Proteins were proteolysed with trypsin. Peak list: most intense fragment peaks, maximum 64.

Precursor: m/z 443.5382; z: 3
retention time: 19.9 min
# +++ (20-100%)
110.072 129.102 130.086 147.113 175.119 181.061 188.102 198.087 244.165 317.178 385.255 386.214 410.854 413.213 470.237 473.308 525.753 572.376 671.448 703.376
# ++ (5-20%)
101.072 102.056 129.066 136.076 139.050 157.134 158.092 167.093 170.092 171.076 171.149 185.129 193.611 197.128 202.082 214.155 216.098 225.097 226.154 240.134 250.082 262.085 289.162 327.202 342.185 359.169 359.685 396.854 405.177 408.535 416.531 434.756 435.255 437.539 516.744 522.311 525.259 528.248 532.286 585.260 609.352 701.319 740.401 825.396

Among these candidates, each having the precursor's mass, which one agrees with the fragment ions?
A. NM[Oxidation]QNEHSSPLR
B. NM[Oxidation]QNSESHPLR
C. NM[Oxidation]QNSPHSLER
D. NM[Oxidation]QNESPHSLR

NM[Oxidation]QNSESHPLR, labeled B. Number of matched b and y ions: 5 for A, 7 for B, 4 for C and 5 for D.

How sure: confident, 99%
Peak identities:
101.072,immonium Q
102.056,immonium E
110.072,immonium H
158.092,y1-NH3
175.119,y1
198.087,b2-CH4SO
262.085,b2
385.255,y3
413.213,y7^2
437.539,p-H2O^3
470.237,y8^2
522.311,y4
525.259,y9-H2O^2
525.753,y9-NH3^2
609.352,y5